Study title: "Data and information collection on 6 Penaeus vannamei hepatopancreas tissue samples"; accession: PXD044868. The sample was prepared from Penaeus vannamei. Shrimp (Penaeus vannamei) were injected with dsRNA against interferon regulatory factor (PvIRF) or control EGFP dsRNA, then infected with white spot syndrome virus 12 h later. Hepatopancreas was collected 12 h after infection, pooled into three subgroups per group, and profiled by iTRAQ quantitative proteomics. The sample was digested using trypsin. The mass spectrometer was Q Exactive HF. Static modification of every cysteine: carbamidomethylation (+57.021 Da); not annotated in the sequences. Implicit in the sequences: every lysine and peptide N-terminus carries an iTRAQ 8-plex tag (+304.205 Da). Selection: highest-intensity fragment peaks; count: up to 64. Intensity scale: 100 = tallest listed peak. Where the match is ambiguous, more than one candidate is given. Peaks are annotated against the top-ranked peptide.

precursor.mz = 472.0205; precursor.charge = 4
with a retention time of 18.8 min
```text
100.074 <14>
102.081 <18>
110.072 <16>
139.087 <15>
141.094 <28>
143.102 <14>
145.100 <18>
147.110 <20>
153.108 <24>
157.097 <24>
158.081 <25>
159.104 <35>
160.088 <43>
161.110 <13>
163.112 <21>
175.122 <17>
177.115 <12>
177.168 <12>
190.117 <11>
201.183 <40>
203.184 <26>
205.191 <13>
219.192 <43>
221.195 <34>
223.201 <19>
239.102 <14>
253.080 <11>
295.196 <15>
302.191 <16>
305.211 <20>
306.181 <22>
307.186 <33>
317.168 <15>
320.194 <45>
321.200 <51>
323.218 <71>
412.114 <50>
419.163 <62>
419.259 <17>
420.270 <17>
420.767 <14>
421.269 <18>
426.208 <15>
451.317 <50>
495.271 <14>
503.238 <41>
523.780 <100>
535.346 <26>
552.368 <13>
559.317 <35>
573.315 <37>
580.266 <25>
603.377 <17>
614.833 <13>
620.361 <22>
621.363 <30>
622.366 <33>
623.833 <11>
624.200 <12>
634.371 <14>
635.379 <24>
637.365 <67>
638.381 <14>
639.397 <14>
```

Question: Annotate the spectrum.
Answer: 451.317: y1 +K | 552.368: y2 +T | 639.397: y3 +S | 495.271: b6²⁺ | 523.780: b7²⁺ +G | 573.315: b8²⁺ +V | 623.833: b9²⁺ +T | 535.346: y2-NH3 | 622.366: y3-NH3 | 614.833: b9-H2O²⁺ | 305.211: tag ion

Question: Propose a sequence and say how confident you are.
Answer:
1) VDRQEGGVTSTK [99%]

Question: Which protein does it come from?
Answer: SHSP domain-containing protein (C7M84_019848, A0A3R7NMZ6), residues 1001 to 1012.

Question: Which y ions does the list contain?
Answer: y1, y2 and y3.

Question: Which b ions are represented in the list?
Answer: b6, b7, b8 and b9.

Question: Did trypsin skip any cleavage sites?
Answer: 1; cleavage was missed after R3.